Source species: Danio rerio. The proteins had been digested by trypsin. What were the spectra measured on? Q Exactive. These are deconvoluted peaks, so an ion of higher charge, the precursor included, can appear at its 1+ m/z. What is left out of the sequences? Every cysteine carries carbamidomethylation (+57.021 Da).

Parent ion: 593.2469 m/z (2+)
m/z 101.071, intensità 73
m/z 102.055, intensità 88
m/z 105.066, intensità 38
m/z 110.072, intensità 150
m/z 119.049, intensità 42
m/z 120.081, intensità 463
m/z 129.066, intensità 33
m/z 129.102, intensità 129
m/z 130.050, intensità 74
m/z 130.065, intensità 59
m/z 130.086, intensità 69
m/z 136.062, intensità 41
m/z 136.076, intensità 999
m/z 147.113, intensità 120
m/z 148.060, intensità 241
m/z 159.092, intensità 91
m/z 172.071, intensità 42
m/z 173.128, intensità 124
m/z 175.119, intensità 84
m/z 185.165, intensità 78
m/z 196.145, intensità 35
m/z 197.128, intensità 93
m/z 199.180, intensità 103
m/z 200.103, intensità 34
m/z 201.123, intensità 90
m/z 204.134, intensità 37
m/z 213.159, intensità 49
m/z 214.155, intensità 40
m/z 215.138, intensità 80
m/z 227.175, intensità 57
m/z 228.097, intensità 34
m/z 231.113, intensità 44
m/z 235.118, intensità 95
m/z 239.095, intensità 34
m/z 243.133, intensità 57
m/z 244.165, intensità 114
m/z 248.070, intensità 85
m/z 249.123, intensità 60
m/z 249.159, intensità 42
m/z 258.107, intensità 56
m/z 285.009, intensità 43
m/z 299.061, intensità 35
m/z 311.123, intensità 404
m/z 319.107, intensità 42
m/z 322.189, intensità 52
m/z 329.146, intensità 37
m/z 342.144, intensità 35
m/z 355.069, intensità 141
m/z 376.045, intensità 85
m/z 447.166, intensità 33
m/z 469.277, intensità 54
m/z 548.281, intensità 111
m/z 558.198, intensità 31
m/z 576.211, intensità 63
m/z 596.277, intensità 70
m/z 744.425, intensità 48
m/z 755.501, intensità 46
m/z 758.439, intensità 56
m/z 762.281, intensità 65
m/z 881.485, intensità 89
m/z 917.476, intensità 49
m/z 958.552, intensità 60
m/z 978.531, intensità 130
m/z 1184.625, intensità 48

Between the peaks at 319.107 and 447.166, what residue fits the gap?
Taking the difference yields 128.059, in agreement with glutamine (Q), residue mass 128.059.

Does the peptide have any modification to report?
Nope.

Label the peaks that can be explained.
148.06 = y1; 311.12 = y2; 248.07 = b2; 319.11 = b3; 447.17 = b4; 576.21 = b5; 762.28 = b6; 130.05 = y1-H2O; 558.20 = b5-H2O; 329.15 = internal-AQE; 101.07 = immonium Q; 102.06 = immonium E; 136.08 = immonium Y; 159.09 = immonium W

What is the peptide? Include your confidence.
SCAQEWIYE [99%]

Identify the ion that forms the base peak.
Peak at m/z 136.076, assigned immonium Y: the immonium ion of tyrosine.

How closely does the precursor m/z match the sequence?
Since the calculated m/z is 593.2477, the error works out to -1.3 ppm.

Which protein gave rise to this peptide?
Nucleoside diphosphate kinase (nme2b.2, Q7SXL4), residues 145 to 153.